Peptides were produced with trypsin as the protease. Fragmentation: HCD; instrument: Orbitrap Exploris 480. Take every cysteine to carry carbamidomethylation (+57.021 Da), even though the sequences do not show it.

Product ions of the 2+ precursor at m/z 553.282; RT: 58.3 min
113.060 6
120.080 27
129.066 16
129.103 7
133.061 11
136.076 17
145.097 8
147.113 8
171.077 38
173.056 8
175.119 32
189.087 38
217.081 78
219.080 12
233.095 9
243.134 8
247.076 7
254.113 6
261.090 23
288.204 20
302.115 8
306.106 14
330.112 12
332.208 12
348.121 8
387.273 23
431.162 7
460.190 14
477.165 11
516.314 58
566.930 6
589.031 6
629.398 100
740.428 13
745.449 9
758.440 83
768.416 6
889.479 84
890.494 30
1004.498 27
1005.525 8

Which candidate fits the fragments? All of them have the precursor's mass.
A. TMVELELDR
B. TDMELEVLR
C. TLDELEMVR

(B)
In terms of matched b and y ions, the counts are 3 for A, 11 for B and 2 for C.

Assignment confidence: very high
Fragment ions: y5 at 629.40; y7 at 889.48; y6 at 758.44; b2 at 217.08; y4 at 516.31; a2 at 189.09; y1 at 175.12; y8 at 1004.50; internal-ME at 261.09; y3 at 387.27; y2 at 288.20; y6-H2O at 740.43; b3-H2O at 330.11; internal-DM-CO at 219.08; b4 at 477.17; internal-ME-CO at 233.10; b3 at 348.12; internal-EL at 243.13; internal-DM at 247.08